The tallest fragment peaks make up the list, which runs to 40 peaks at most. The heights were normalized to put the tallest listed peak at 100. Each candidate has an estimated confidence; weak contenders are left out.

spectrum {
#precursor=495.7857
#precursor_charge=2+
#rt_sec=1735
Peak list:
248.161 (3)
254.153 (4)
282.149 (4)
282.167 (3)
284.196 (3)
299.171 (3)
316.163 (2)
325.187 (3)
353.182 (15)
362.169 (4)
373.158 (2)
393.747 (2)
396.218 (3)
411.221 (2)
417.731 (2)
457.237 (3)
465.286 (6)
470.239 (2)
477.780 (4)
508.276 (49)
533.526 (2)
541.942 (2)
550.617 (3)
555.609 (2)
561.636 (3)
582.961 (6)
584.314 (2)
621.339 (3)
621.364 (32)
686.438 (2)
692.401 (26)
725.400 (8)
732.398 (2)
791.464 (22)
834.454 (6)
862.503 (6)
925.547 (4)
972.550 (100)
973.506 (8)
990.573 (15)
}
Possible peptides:
#1 QAVALPYTK	confident, 99%
PTMs: none; Chemical formula: C46H75N11O13; Calculated mass: 989.5546 Da; Backbone bonds with an ion: 7 of 8; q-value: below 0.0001
Interpreted peaks:
248.161 → y2
411.221 → y3
508.276 → y4
621.364 → y5
692.401 → y6
791.464 → y7
862.503 → y8
299.171 → b3
282.149 → b3-17
353.182 → b4-17
465.286 → b5-18
725.400 → b7-18
284.196 → internal VAL
362.169 → internal PYT

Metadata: Sample origin: Bos taurus. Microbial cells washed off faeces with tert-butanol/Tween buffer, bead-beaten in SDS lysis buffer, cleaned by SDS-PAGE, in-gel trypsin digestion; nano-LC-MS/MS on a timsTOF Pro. Sample details: material: feces; setting: rewilded free-ranging herd, forest and coastal foraging; extract: microbial cell protein, in-gel tryptic digest. The sample was digested using trypsin. Measurements were performed with timsTOF Pro as the instrument.